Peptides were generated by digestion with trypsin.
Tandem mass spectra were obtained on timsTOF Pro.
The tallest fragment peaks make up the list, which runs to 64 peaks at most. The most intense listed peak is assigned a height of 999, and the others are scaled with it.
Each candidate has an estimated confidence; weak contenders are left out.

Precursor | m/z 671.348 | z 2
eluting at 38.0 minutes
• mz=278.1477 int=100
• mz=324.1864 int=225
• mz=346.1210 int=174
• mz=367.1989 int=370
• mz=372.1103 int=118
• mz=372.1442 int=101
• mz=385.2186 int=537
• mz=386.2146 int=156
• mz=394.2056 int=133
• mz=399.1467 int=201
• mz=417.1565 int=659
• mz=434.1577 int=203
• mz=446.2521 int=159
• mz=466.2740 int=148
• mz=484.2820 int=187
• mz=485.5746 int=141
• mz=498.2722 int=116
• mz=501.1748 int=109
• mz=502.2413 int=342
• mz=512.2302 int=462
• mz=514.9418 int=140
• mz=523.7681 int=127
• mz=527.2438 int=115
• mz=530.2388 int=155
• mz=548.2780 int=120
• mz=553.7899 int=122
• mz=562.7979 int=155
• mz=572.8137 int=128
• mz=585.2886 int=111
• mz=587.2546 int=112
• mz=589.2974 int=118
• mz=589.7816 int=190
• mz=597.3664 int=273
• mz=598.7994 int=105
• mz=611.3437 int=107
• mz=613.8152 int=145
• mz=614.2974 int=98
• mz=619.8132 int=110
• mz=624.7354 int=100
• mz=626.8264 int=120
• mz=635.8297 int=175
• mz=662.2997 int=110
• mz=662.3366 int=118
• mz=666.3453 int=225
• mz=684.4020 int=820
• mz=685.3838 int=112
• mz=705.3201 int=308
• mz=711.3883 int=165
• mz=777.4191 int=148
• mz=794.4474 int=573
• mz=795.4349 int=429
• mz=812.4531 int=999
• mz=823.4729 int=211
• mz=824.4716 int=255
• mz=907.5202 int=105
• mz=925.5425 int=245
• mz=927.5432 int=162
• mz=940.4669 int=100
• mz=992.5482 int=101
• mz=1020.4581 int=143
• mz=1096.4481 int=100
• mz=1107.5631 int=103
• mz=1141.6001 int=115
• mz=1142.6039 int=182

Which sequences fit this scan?
AEDTLQSLVHTK
Assignment confidence: firm, 99%

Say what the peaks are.
812.4531 y(7), 684.4020 y(6), 417.1565 b(4), 794.4474 y(7)-H2O, 385.2186 y(3), 512.2302 b(5)-H2O, 795.4349 y(7)-NH3, 367.1989 y(3)-H2O, 597.3664 y(5), 925.5425 y(8), 399.1467 b(4)-H2O, 589.7816 b(11)-NH3²⁺, 484.2820 y(4), 635.8297 y(11)²⁺, 346.1210 int. EDT, 530.2388 b(5), 562.7979 y(10)-NH3²⁺, 466.2740 y(4)-H2O, 626.8264 y(11)-H2O²⁺, 589.2974 b(11)-H2O²⁺, 662.3366 precursor-H2O²⁺, 1141.6001 y(10), 907.5202 y(8)-H2O, 940.4669 b(9)-NH3

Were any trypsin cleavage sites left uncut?
Count: 0.